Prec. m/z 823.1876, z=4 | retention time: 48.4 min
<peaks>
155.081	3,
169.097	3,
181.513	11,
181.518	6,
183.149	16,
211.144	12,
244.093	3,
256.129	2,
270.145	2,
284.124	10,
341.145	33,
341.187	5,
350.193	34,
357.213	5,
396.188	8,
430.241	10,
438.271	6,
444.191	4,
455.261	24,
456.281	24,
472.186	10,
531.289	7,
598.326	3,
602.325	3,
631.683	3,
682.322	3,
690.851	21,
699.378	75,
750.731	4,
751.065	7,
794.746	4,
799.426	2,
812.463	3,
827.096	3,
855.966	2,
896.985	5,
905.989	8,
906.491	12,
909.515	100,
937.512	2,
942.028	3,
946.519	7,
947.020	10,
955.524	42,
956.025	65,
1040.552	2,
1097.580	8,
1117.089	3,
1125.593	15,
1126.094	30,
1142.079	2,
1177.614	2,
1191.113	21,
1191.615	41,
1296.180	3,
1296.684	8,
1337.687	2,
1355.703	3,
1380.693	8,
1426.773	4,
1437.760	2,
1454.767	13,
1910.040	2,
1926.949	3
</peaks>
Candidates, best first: {"DLKVPISDIMRPGSSLTVPGEGMPLPATPSAR": 0.90}
Modifications: none; Formula: C143H241N39O45S2; Calculated monoisotopic mass: 3288.7210 Da; Explained intensity: 89%; Bond coverage: 12 of 31; Precursor neutral mass: 3288.721 Da; Order not fixed by the main ion series: D1-K3, P5-T17, P19-E21, P29-R32
Peaks accounted for:
155.081  int. PG
169.097  int. PA
183.149  int. PI-CO
211.144  int. PI
244.093  int. GEG
256.129  int. PSA
270.145  int. PAT
284.124  int. PGE
341.145  int. PGEG
341.187  y7-H2O++
350.193  y7++
357.213  b3
430.241  y4
438.271  b4-H2O
455.261  y9++
456.281  b4
472.186  int. PGEGM
531.289  y5
602.325  y6
690.851  y14++
699.378  y7
750.731  b22+++
751.065  b22+++ M+1
812.463  y8
896.985  b17-H2O++
905.989  b17++
906.491  b17++ M+1
909.515  y9
946.519  b18-H2O++
947.020  b18-NH3++
955.524  b18++
956.025  b18++ M+1
1040.552  y10
1097.580  y11
1117.089  b22-NH3++
1125.593  b22++
1126.094  b22++ M+1
1191.113  b23++
1191.615  b23++ M+1
1296.180  b25++
1296.684  b25++ M+1
1380.693  y14
1910.040  b18

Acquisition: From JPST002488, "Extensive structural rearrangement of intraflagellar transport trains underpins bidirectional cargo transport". The biological source of the sample is Chlamydomonas reinhardtii. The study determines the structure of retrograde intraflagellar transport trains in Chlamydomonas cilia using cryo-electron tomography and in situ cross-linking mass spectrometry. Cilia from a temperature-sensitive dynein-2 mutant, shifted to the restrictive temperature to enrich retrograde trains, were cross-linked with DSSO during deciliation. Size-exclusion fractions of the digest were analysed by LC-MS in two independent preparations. Sample conditions: strain: CC-4422 (dhc1b-3, mt+); genotype: dhc1b-3 temperature-sensitive dynein-2 heavy chain mutant; material: cilia; treatment: 34 °C for 10 hours, in situ DSSO cross-linking; medium: Tris-acetate-phosphate (TAP); extract: DSSO cross-linked peptides, size exclusion chromatography fraction; fraction: SEC B2. The digesting enzyme was trypsin. Measurements were performed with Orbitrap Eclipse as the instrument.